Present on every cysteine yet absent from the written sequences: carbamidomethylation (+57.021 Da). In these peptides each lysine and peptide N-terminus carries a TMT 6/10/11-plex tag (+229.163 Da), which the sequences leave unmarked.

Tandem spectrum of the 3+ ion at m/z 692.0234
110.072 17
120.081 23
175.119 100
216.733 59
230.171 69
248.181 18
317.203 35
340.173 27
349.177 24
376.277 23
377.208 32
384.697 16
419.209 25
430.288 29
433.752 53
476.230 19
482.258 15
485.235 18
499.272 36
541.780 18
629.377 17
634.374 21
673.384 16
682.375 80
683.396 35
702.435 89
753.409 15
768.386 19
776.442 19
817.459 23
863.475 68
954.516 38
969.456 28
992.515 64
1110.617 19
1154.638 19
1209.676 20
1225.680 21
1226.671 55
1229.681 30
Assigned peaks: 110.072 = imm(H); 120.081 = imm(F); 175.119 = y1; 230.171 = whole tag; 340.173 = b4-H2O²⁺; 349.177 = b4²⁺; 384.697 = b5²⁺; 419.209 = b6-H2O²⁺; 476.230 = b7-H2O²⁺; 482.258 = b2; 485.235 = b7²⁺; 541.780 = b8²⁺; 629.377 = y5; 768.386 = b5; 776.442 = y6; 863.475 = y7; 969.456 = b7; 992.515 = y8
Top candidate: HDQSASNLESFQNVLR (very strong)
PTMs: only the fixed ones
Formula: C85[13C]4H141N26[15N]O30
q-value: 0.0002
Residues the ladder does not order: H1-D2, Q3-S4, S6-N7, Q12-L15
Looks chimeric with: SLHDAIMIVR, charge 2, m/z 692.40; its peaks: 430.288 = b2; 682.375 = b4; 702.435 = y6; 753.409 = b5; 817.459 = y7; 954.516 = y8; 1110.617 = b8

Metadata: Sample species: Rattus norvegicus. Adenohypophysis lysed in 8 M urea, reduced, alkylated, trypsin digested, TMT labelled, high-pH reverse-phase fractionated, IMAC phosphopeptide enrichment; EASY-nLC 1200 nanoLC coupled to Q Exactive HF-X, DDA, MaxQuant. Recorded for this sample: material: adenohypophysis; multiplexed conditions: negative control and GnRH (gonadorelin) treated. Protein digestion was performed with trypsin. How were the ions fragmented? By HCD.